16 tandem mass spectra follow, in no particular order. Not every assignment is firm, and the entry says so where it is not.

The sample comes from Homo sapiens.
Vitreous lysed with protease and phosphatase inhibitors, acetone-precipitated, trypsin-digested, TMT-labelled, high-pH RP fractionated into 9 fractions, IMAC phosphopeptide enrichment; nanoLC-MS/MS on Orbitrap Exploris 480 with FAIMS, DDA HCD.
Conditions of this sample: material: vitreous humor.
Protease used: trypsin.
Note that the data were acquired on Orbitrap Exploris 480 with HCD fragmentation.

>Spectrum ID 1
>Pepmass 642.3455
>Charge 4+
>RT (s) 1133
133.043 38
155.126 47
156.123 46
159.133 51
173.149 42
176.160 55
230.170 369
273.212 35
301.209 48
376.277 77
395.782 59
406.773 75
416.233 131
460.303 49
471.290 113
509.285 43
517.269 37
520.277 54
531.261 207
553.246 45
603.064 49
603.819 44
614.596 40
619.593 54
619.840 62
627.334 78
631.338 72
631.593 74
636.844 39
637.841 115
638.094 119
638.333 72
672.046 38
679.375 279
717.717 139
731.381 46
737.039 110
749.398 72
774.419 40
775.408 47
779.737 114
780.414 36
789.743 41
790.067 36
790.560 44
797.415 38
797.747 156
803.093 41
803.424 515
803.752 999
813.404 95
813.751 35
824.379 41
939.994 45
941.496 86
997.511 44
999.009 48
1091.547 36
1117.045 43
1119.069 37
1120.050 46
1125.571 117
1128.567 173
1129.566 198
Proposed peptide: [TMT6plex]-ADDK[TMT6plex]ETC[Carbamidomethyl]FAEEGK[TMT6plex]K[TMT6plex] and a sodium ion in place of a proton (+21.982 Da), position not fixed by the fragments
Posterior probability: 0.90
Neutral mass: 2565.353 Da
Annotation: 230.17 = intact tag; 679.38 = y11³⁺; 531.26 = b3; 717.72 = y12³⁺; 416.23 = b2; 638.09 = parent-NH3⁴⁺; 637.84 = parent-H2O⁴⁺; 471.29 = y4²⁺; 813.40 = b10²⁺; 376.28 = y1; 395.78 = y3²⁺; 301.21 = b1; 775.41 = y9²⁺; 790.56 = y3; 509.29 = b5²⁺; 133.04 = Imm-C(cam); 517.27 = y9³⁺; 273.21 = a1

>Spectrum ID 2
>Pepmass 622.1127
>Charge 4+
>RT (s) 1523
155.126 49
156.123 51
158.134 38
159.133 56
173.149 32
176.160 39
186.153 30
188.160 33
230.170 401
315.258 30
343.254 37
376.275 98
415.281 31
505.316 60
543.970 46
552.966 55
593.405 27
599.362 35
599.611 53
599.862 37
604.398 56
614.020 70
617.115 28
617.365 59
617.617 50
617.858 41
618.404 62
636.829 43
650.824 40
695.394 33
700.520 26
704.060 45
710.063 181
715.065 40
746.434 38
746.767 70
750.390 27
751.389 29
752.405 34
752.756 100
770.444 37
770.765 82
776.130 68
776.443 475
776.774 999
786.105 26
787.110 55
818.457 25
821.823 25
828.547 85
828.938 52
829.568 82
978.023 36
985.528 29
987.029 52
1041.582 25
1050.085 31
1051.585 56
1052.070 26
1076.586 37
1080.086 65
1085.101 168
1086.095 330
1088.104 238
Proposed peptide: [TMT6plex]-LK[TMT6plex]EC[Carbamidomethyl]C[Carbamidomethyl]EK[TMT6plex]PLLEK[TMT6plex] with a sodium ion in place of a proton (+21.982 Da); the site is not settled
Posterior probability: 0.90
Neutral mass: 2484.422 Da
Annotation: 230.17 = intact tag; 376.28 = y1; 828.55 = y5; 618.40 = y3; 505.32 = y2; 552.97 = y9³⁺; 828.94 = y9²⁺; 617.62 = parent-H2O⁴⁺; 704.06 = b11³⁺; 617.86 = parent-NH3⁴⁺; 715.07 = y11³⁺; 650.82 = b6²⁺; 343.25 = b1; 415.28 = b3²⁺; 315.26 = a1; 593.41 = y6²⁺; 700.52 = b2

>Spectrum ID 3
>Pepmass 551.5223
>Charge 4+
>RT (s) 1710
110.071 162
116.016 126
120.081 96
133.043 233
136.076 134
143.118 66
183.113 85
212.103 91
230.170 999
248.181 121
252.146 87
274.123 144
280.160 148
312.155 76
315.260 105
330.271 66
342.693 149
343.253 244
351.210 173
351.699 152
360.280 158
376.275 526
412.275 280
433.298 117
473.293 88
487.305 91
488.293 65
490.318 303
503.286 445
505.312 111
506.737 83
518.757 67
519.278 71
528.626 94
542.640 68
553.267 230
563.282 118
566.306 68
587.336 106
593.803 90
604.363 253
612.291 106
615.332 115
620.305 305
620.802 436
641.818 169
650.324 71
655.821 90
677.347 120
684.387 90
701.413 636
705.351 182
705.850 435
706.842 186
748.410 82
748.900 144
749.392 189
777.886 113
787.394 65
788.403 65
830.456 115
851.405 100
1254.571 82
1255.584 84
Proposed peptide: [TMT6plex]-LC[Carbamidomethyl]M[Oxidation]GSGLNLC[Carbamidomethyl]EPNNK[TMT6plex] plus a sodium ion in place of a proton (+21.982 Da), site not determined
Posterior probability: 0.90
Neutral mass: 2202.060 Da
Annotation: 230.17 = intact tag; 701.41 = y4; 376.28 = y1; 503.29 = b2; 620.80 = y8²⁺ 13C; 620.31 = y8²⁺; 490.32 = y2; 604.36 = y3; 343.25 = b1; 133.04 = Imm-C(cam); 705.35 = y10²⁺; 351.21 = y4²⁺; 342.69 = y4-NH3²⁺; 563.28 = y7²⁺; 587.34 = y3-NH3; 315.26 = a1; 851.41 = b6; 684.39 = y4-NH3; 473.29 = y2-NH3; 506.74 = y6²⁺; 650.32 = b3; 788.40 = b6-CH4SO 13C; 787.39 = b6-CH4SO

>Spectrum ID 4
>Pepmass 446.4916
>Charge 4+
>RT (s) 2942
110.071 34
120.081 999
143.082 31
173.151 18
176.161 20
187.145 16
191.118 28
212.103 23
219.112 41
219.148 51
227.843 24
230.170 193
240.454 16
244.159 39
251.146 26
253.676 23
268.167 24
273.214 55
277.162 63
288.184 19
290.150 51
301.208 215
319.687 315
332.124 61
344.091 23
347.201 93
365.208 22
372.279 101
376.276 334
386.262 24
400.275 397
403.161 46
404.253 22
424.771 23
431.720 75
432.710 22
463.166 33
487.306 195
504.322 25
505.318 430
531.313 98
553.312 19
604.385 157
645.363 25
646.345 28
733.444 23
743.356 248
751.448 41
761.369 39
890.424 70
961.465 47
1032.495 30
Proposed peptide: [TMT6plex]-AVMDD[Dehydrated]FAAFVEK[TMT6plex]
Posterior probability: 0.80
Other possibilities: [TMT6plex]-AVMD[Dehydrated]DFAAFVEK[TMT6plex] (0.10)
Neutral mass: 1781.937 Da
Annotation for the leading candidate: 120.08 = Imm-F; 505.32 = y2; 400.28 = b2; 376.28 = y1; 743.36 = b5; 301.21 = b1; 487.31 = y2-H2O; 230.17 = intact tag; 604.39 = y3; 372.28 = a2; 531.31 = b3; 890.42 = b6; 273.21 = a1; 290.15 = internal-FAA; 961.47 = b7; 219.11 = internal-FA; 751.45 = y4; 244.16 = y2-H2O²⁺; 143.08 = internal-AA; 1032.50 = b8; 191.12 = internal-FA-CO; 646.35 = b4; 733.44 = y4-H2O; 344.09 = internal-MDD[Dehydrated]

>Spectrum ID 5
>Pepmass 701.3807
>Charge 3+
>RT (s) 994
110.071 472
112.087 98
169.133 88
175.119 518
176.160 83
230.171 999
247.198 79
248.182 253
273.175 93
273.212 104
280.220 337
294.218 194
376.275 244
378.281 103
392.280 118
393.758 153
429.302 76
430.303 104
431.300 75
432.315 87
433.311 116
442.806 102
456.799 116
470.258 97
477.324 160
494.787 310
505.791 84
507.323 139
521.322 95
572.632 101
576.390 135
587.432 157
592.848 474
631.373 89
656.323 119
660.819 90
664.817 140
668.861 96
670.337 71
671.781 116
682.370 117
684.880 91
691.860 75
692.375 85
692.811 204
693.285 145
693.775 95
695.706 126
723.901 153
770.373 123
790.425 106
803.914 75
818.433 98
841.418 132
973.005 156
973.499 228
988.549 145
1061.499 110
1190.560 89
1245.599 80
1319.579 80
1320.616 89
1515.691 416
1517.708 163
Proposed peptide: unassigned
Neutral mass: 2101.120 Da

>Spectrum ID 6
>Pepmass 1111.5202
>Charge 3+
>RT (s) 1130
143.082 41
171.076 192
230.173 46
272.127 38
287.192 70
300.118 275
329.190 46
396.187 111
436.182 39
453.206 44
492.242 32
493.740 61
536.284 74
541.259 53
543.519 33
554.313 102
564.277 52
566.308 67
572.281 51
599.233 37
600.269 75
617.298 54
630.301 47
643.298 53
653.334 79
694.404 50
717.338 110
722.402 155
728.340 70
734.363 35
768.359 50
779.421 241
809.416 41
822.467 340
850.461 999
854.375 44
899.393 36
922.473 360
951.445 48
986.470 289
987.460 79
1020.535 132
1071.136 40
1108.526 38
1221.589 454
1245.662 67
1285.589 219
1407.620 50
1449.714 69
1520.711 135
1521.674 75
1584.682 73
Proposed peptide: [TMT6plex]-GPP[Oxidation]GPAGAP[Oxidation]GPQGFQGNP[Oxidation]GEP[Oxidation]GEP[Oxidation]GVSGPM[Oxidation]GPR
Posterior probability: 0.35
Other possibilities: anything else (0.65)
Neutral mass: 3331.539 Da
Annotation: 850.46 = b8; 1221.59 = y13-CH4SO; 922.47 = y10-CH4SO; 822.47 = a8; 986.47 = y10; 300.12 = internal-P[Oxidation]GE; 779.42 = b7; 1285.59 = y13; 171.08 = internal-P[Oxidation]G; 722.40 = b6; 1020.54 = b10; 396.19 = internal-P[Oxidation]GPQ; 717.34 = y7; 554.31 = b4; 653.33 = y7-CH4SO; 1584.68 = y16; 287.19 = b1; 1449.71 = b14; 566.31 = y6-CH4SO; 1245.66 = b12; 493.74 = y10²⁺; 643.30 = y13²⁺; 694.40 = a6; 630.30 = y6; 329.19 = y3; 453.21 = internal-P[Oxidation]GPQG; 143.08 = internal-P[Oxidation]G-CO; 599.23 = internal-P[Oxidation]GEP[Oxidation]GE

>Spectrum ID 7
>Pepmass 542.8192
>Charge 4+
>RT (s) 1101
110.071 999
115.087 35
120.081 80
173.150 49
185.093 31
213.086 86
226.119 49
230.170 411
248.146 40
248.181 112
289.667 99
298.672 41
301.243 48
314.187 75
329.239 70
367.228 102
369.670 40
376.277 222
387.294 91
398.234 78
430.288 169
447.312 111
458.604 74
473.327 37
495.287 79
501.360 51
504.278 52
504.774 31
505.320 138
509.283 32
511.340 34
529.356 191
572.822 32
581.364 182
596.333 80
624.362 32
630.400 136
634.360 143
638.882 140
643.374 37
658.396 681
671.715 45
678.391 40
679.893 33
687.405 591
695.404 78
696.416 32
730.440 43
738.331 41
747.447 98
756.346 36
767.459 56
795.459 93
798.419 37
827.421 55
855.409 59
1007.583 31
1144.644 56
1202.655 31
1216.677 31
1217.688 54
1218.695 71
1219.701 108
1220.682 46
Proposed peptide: [TMT6plex]-VTVEHPD[Carbamidomethyl]K[TMT6plex]LEEK[TMT6plex]
Posterior probability: 0.60
Other possibilities: [TMT6plex]-VTVEHPDK[TMT6plex]LE[Carbamidomethyl]EK[TMT6plex] (0.05); anything else (0.35)
Neutral mass: 2167.248 Da
Annotation for the leading candidate: 110.07 = Imm-H; 658.40 = b4; 687.41 = y7²⁺; 230.17 = intact tag; 376.28 = y1; 529.36 = b3; 430.29 = b2; 634.36 = y3; 638.88 = y6²⁺; 505.32 = y2; 630.40 = a4; 747.45 = y4; 795.46 = b5; 398.23 = b5²⁺; 458.60 = y7³⁺; 329.24 = b1; 767.46 = a5; 501.36 = a3; 301.24 = a1; 511.34 = b3-H2O

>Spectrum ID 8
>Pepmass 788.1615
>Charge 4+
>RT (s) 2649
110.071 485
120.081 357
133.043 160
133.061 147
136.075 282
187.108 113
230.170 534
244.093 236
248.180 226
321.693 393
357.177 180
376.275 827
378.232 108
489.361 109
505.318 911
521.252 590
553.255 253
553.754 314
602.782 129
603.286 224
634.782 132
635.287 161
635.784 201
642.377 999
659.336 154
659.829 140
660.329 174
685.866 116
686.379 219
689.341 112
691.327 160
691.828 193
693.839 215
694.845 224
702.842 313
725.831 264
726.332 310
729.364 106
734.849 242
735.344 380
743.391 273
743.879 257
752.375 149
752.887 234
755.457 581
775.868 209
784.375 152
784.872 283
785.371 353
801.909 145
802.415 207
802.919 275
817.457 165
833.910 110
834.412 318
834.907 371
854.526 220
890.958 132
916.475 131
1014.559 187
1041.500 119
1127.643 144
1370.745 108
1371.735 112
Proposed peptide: [TMT6plex]-RM[Oxidation]PC[Carbamidomethyl]AEDYLSVVLN[Deamidated]QLC[Carbamidomethyl]VLHEK[TMT6plex]
Posterior probability: 0.55
Other possibilities: [TMT6plex]-RM[Oxidation]PC[Carbamidomethyl]AEDYLSVVLNQ[Deamidated]LC[Carbamidomethyl]VLHEK[TMT6plex] (0.30); [TMT6plex]-RMP[Oxidation]C[Carbamidomethyl]AEDYLSVVLNQ[Deamidated]LC[Carbamidomethyl]VLHEK[TMT6plex] (0.10)
Neutral mass: 3148.617 Da
Annotation for the leading candidate: 642.38 = y3; 505.32 = y2; 376.28 = y1; 755.46 = y4; 230.17 = intact tag; 110.07 = Imm-H; 321.69 = y3²⁺; 785.37 = b11²⁺ 13C2; 553.75 = b7²⁺ 13C; 726.33 = b10-NH3²⁺; 784.87 = b11²⁺ 13C; 136.08 = Imm-Y; 725.83 = b10-H2O²⁺; 553.26 = b7²⁺; 734.85 = b10²⁺; 244.09 = internal-N[Deamidated]Q; 854.53 = y5; 775.87 = b11-NH3²⁺; 635.78 = b8²⁺ 13C2; 691.83 = b9²⁺ 13C; 1014.56 = y6; 357.18 = internal-LN[Deamidated]Q; 635.29 = b8²⁺ 13C; 133.04 = Imm-C(cam); 691.33 = b9²⁺; 784.38 = b11²⁺; 1127.64 = y7; 634.78 = b8²⁺; 1041.50 = b7-CH4SO; 685.87 = y9²⁺; 187.11 = internal-SV; 833.91 = b12²⁺; 1370.75 = y9; 378.23 = y4²⁺

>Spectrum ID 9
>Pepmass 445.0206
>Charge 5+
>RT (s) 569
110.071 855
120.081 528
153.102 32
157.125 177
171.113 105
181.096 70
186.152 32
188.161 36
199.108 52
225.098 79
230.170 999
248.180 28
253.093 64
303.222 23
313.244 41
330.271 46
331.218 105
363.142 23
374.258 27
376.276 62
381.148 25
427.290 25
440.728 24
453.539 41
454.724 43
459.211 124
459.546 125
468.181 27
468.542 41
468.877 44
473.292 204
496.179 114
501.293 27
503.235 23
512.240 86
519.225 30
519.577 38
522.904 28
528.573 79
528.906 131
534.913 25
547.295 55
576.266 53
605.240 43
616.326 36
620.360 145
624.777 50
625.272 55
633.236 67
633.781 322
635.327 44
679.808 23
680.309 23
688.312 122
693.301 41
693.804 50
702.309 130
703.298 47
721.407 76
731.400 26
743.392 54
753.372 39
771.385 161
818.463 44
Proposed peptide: [TMT6plex]-TDTSHHDQDHPTFN[Ammonia-loss]K[TMT6plex]
Posterior probability: 0.75
Other possibilities: anything else (0.25)
Neutral mass: 2220.067 Da
Annotation: 230.17 = intact tag; 110.07 = Imm-H; 120.08 = Imm-F; 633.78 = b9²⁺; 473.29 = y2; 771.39 = b5; 620.36 = y3; 702.31 = b10²⁺; 496.18 = internal-HDQD; 331.22 = b1; 171.11 = internal-PT-CO; 512.24 = b7²⁺; 225.10 = internal-SH; 721.41 = y4; 181.10 = internal-PT-H2O; 253.09 = internal-HD; 376.28 = y1; 547.30 = b3; 625.27 = b9-NH3²⁺; 743.39 = a5; 576.27 = b8²⁺; 199.11 = internal-PT; 624.78 = b9-H2O²⁺; 693.80 = b10-NH3²⁺; 468.88 = b10³⁺ 13C; 818.46 = y5; 454.72 = b6²⁺; 468.54 = b10³⁺; 693.30 = b10-H2O²⁺; 753.37 = b5-H2O; 381.15 = internal-HDQ; 303.22 = a1; 503.24 = b7-H2O²⁺

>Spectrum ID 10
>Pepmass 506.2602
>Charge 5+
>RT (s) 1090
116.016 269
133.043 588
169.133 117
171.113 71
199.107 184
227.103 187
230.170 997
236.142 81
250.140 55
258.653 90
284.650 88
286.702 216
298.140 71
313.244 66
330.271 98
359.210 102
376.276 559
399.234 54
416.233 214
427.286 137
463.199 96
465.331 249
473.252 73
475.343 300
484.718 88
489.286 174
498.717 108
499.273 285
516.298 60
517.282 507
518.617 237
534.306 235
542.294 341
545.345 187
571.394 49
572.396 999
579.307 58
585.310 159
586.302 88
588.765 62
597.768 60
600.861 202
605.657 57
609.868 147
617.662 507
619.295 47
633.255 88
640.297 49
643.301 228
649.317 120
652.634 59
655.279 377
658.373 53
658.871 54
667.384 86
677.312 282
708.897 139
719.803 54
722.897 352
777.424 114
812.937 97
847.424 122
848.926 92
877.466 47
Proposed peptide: no peptide assigned
Neutral mass: 2526.265 Da

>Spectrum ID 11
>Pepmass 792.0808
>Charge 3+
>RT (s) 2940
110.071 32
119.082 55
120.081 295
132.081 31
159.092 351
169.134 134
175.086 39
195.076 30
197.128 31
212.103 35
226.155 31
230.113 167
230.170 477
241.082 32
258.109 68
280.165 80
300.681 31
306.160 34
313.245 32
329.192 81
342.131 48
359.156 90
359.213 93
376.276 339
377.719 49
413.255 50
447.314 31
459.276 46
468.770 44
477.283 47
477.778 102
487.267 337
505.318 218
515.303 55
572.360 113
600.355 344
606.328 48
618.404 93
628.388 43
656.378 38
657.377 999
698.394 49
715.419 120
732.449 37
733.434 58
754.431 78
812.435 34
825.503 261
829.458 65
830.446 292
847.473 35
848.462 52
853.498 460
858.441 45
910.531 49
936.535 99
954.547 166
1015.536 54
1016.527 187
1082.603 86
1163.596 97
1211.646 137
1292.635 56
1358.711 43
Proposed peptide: unassigned
Neutral mass: 2373.221 Da

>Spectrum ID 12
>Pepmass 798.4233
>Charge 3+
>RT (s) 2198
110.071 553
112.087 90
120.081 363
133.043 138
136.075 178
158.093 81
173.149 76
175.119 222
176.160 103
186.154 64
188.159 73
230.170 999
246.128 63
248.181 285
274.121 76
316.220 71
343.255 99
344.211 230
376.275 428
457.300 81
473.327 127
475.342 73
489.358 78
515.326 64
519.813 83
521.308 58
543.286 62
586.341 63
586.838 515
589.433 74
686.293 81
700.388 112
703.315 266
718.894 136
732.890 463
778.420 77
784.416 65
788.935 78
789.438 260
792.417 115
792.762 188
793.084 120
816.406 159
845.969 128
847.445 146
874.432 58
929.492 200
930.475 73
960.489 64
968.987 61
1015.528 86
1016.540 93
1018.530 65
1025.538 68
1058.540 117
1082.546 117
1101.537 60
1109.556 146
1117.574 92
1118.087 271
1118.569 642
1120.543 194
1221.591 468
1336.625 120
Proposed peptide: [TMT6plex]-NLNEK[TMT6plex]DYELLC[Carbamidomethyl]LD[Dehydrated]GTR
Posterior probability: 0.75
Other possibilities: [TMT6plex]-NLNEK[TMT6plex]DYELLC[Carbamidomethyl]LDGT[Dehydrated]R (0.10); anything else (0.15)
Neutral mass: 2392.248 Da
Annotation for the leading candidate: 230.17 = intact tag; 586.84 = b6²⁺; 1221.59 = y10; 732.89 = b8²⁺; 703.32 = y6; 789.44 = b9²⁺; 344.21 = b1; 175.12 = y1; 929.49 = y8; 792.76 = parent-NH3³⁺; 136.08 = Imm-Y; 816.41 = y7; 847.45 = y12²⁺; 133.04 = Imm-C(cam); 845.97 = b10²⁺; 1336.63 = y11; 1058.54 = y9; 792.42 = parent-H2O³⁺; 700.39 = b4; 1016.54 = y15-H2O²⁺; 112.09 = Imm-R-NH3; 457.30 = b2; 158.09 = y1-NH3; 686.29 = y6-NH3; 274.12 = internal-LC[Carbamidomethyl]; 316.22 = a1; 1025.54 = y15²⁺; 960.49 = y14-NH3²⁺; 246.13 = internal-LC[Carbamidomethyl]-CO; 543.29 = y5; 968.99 = y14²⁺

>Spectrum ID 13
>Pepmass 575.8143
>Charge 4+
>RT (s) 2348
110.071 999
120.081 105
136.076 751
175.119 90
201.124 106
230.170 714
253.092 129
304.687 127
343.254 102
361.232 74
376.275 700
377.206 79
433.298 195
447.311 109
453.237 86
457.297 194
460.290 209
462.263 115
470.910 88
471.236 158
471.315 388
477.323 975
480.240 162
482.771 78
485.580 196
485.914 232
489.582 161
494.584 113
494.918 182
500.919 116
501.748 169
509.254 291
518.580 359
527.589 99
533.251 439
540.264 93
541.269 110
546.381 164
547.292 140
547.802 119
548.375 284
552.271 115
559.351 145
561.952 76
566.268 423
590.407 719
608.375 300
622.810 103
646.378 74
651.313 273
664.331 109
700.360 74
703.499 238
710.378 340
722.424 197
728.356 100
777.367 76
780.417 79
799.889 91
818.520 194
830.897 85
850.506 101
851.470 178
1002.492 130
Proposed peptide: [TMT6plex]-LQHLENELTHDIITK[TMT6plex] plus a calcium ion in place of two protons (+37.947 Da), site not determined
Posterior probability: 0.90
Neutral mass: 2299.228 Da
Annotation: 110.07 = Imm-H; 477.32 = y2; 590.41 = y3; 230.17 = intact tag; 376.28 = y1; 533.25 = b11³⁺; 566.27 = b7²⁺; 471.32 = b2; 608.38 = b3; 703.50 = y4; 460.29 = y2-NH3; 818.52 = y5; 494.92 = b10³⁺; 253.09 = internal-HD; 304.69 = b3²⁺; 664.33 = b9-H2O²⁺; 622.81 = b8²⁺; 343.25 = b1; 850.51 = b5; 482.77 = b6²⁺; 361.23 = b4²⁺

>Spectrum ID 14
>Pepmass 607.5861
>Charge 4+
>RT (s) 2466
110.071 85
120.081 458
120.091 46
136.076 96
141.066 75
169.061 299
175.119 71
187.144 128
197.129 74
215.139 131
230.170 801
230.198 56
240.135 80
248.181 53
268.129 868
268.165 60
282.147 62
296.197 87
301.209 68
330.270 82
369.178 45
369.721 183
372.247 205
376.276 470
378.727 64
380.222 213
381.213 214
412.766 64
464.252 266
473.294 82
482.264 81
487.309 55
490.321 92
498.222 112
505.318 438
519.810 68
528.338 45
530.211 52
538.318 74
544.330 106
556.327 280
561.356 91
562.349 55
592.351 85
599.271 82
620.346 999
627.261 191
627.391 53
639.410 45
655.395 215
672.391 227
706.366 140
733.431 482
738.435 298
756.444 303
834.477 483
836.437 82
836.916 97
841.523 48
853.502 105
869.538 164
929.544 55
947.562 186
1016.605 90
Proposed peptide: no reliable match
Neutral mass: 2426.315 Da

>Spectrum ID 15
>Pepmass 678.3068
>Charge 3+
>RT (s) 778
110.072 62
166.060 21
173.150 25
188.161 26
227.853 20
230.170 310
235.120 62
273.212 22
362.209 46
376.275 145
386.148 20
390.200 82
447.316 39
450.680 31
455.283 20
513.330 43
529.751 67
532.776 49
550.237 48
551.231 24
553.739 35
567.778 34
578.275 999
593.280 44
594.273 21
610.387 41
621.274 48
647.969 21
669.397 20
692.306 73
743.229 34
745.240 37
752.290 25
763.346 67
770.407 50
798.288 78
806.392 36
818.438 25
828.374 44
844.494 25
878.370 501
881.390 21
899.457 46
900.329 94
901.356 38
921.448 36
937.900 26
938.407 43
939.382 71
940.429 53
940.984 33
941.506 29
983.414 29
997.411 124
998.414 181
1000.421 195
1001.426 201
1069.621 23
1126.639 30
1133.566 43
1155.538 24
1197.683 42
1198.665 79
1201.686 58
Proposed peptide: [TMT6plex]-C[Carbamidomethyl]C[Carbamidomethyl]AAADPHEC[Carbamidomethyl]YAK[TMT6plex] plus a sodium ion in place of a proton (+21.982 Da), site not determined
Posterior probability: 0.90
Neutral mass: 2031.899 Da
Annotation: 578.28 = y7²⁺; 878.37 = b6; 230.17 = intact tag; 376.28 = y1; 390.20 = b1; 692.31 = b4; 763.35 = b5; 529.75 = y6²⁺; 235.12 = internal-PH; 110.07 = Imm-H; 770.41 = y4; 550.24 = b2; 621.27 = b3; 362.21 = a1; 593.28 = a3; 610.39 = y3; 447.32 = y2; 921.45 = y5; 1155.54 = y7; 386.15 = internal-PHE[Cation:Na]

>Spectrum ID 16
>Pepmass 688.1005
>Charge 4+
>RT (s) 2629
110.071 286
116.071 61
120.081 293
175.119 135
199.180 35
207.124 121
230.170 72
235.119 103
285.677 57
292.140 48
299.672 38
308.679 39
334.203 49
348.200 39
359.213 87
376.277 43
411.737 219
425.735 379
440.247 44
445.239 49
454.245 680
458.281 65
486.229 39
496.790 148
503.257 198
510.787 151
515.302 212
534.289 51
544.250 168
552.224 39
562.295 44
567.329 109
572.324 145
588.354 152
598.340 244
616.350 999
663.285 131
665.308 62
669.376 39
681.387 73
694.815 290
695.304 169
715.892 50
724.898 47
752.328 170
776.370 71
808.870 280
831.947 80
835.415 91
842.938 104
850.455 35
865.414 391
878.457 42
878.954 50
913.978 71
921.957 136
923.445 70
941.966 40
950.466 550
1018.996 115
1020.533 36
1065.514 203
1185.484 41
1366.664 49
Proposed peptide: [TMT6plex]-EVGTPHGIILDSVDAAFIC[Carbamidomethyl]PGSSR + a sodium ion in place of a proton (+21.982 Da) (site open)
Posterior probability: 0.90
Neutral mass: 2748.373 Da
Annotation: 616.35 = b4; 454.25 = b7²⁺; 950.47 = y18²⁺; 865.41 = y16²⁺; 425.74 = b6²⁺; 120.08 = Imm-F; 694.82 = y13²⁺; 110.07 = Imm-H; 808.87 = y15²⁺; 598.34 = b4-H2O; 515.30 = b3; 1065.51 = y10; 503.26 = y5; 752.33 = y14²⁺; 588.35 = a4; 510.79 = b8²⁺; 921.96 = y17²⁺; 175.12 = y1; 663.29 = y6; 207.12 = internal-PH-CO; 1019.00 = y19²⁺; 567.33 = b9²⁺; 842.94 = b14²⁺; 235.12 = internal-PH; 359.21 = b1; 681.39 = b11²⁺; 230.17 = intact tag; 913.98 = b16²⁺; 776.37 = y7; 923.45 = y8; 458.28 = b2; 715.89 = b12-H2O²⁺; 878.95 = b15²⁺ 13C; 445.24 = b7-H2O²⁺; 292.14 = internal-PHG; 724.90 = b12²⁺; 878.46 = b15²⁺; 486.23 = y5-NH3; 850.46 = b6